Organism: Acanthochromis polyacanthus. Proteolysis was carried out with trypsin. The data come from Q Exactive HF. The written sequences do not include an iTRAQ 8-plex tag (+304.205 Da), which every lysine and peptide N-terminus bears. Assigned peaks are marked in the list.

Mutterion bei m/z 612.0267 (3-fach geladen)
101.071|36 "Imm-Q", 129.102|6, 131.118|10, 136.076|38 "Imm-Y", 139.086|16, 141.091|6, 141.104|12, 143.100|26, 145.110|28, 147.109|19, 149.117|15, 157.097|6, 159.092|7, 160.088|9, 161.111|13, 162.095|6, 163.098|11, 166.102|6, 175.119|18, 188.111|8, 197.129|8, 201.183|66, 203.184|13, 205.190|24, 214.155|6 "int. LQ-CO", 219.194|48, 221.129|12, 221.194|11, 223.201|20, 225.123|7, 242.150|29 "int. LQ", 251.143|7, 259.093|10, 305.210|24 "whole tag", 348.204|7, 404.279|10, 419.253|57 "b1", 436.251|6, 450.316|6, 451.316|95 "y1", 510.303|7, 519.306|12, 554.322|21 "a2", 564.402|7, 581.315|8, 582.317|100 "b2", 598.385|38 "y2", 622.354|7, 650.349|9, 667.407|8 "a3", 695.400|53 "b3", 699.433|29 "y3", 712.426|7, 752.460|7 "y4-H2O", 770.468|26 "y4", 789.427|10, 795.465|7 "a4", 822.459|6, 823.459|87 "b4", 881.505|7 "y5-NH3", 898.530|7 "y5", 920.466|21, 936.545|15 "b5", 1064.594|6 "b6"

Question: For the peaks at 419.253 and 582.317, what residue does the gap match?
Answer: Here the gap is 163.064, a match for tyrosine (Y) with its residue mass of 163.063.

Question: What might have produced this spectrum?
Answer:
  NYLQLQATFK: confident, 99%

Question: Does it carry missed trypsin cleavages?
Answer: No.

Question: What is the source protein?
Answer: Annexin (A0A3Q1F597), residues 283 to 292 (not unique: other genes encoding it, 3).

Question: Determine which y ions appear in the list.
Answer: y1, y2, y3, y4 and y5.

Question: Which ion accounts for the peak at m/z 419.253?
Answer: Identity of m/z 419.253: b1 - the first residue (N), charge 1+.